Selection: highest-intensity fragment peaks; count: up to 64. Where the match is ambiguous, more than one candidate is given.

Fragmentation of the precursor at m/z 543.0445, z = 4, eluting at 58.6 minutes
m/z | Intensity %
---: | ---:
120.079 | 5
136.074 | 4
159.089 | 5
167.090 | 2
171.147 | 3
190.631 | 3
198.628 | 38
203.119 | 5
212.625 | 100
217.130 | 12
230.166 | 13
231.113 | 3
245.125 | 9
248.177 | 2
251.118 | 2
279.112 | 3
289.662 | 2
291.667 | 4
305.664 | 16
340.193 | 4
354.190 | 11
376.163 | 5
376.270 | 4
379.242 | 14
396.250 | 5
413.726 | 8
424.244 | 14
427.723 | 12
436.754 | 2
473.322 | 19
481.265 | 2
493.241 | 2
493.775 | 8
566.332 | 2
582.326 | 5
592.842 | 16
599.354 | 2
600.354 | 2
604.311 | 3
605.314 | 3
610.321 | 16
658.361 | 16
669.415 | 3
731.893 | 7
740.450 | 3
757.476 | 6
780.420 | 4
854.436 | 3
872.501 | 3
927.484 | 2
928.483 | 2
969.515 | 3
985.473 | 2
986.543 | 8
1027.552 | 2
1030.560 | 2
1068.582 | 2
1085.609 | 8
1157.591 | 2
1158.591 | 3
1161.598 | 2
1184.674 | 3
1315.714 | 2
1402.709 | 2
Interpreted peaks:
m/z 376.270: y1
m/z 473.322: y2
m/z 757.476: y5
m/z 379.242: y5 2+
m/z 872.501: y6
m/z 436.754: y6 2+
m/z 986.543: y7
m/z 493.775: y7 2+
m/z 1085.609: y8
m/z 1184.674: y9
m/z 592.842: y9 2+
m/z 1315.714: y10
m/z 658.361: y10 2+
m/z 731.893: y11 2+
m/z 780.420: y12 2+
m/z 424.244: b1
m/z 212.625: b1 2+
m/z 610.321: b2
m/z 305.664: b2 2+
m/z 354.190: b3 2+
m/z 854.436: b4
m/z 427.723: b4 2+
m/z 985.473: b5
m/z 493.241: b5 2+
m/z 669.415: y4-NH3
m/z 740.450: y5-NH3
m/z 969.515: y7-NH3
m/z 1068.582: y8-NH3
m/z 396.250: a1
m/z 582.326: a2
m/z 203.119: int. MV-CO
m/z 217.130: int. PF-CO
m/z 231.113: int. MV
m/z 245.125: int. PF
m/z 251.118: int. FM-CO
m/z 279.112: int. FM
m/z 376.163: int. PFM
m/z 120.079: imm(F)
m/z 159.089: imm(W)
m/z 230.166: cleaved tag
Potential peptides:
* (+229.16)-H(+57.02)WPFMVVNDAGRPK(+229.16): 90%
Formula: C94[13C]8H155N25[15N]2O23S
Monoisotopic mass: 2168.1719 Da
Precursor error: -10.6 ppm
Intensity explained: 79%
Backbone bonds with an ion: 11 of 13
Source protein: Heat shock cognate 71 kDa protein (Hspa8, P63017)
Taxon: Mus musculus

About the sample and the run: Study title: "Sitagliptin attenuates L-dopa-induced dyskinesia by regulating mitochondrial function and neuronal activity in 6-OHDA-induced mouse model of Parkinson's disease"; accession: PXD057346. Taxon: Mus musculus. Experimental condition: run type: fraction series; material: striatum; mixed conditions: vehicle + L-dopa and sitagliptin + L-dopa; fraction: fraction 01. Digestion of the proteins employed trypsin. Fragmentation by HCD; spectra measured on Orbitrap Exploris 240.